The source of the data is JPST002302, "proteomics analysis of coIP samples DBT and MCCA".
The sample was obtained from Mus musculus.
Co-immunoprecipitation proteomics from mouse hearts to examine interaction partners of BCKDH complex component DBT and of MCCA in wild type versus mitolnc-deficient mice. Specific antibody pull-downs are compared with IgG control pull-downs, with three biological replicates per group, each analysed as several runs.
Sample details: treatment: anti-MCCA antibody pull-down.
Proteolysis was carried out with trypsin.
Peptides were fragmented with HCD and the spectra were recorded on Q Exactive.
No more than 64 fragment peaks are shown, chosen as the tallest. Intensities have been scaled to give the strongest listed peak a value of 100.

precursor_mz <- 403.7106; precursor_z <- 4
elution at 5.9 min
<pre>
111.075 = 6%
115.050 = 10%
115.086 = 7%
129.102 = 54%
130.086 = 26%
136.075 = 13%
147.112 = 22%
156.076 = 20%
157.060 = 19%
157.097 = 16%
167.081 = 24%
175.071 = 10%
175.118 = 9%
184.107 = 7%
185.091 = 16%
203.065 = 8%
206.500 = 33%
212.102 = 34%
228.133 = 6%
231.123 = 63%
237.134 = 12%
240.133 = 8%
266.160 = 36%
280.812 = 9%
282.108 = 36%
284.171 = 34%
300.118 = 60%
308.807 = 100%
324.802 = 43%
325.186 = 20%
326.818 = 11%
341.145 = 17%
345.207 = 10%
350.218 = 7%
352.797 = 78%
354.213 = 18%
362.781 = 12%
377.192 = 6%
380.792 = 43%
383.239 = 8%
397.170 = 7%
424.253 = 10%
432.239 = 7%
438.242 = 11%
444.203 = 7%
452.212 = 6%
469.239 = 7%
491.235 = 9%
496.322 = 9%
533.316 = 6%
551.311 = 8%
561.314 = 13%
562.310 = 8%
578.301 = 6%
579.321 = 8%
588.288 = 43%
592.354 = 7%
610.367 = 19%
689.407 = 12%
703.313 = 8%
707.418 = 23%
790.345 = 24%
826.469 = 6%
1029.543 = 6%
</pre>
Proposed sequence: PSDPNEKHPNLVHK
Match probability: 99%
Other possibilities: n/a
Mods: none; Monoisotopic mass: 1610.8165 Da; Explained intensity: 41%; Backbone bonds with an ion: 10 of 13; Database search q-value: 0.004; Protein's organism: Mus musculus; Termini: one end was not made by the enzyme
Peak identities: 147.112 y1, 284.171 y2, 383.239 y3, 496.322 y4, 610.367 y5, 707.418 y6, 354.213 y6²⁺, 551.311 y9²⁺, 438.242 y11³⁺, 185.091 b2, 300.118 b3, 397.170 b4, 129.102 y1-H2O, 130.086 y1-NH3, 266.160 y2-H2O, 167.081 b2-H2O, 282.108 b3-H2O, 444.203 b8-H2O²⁺, 157.097 a2, 325.186 int. PNL, 341.145 int. PNE, 350.218 int. LVH, 424.253 int. PNLV, 469.239 int. PNEK, 561.314 int. PNLVH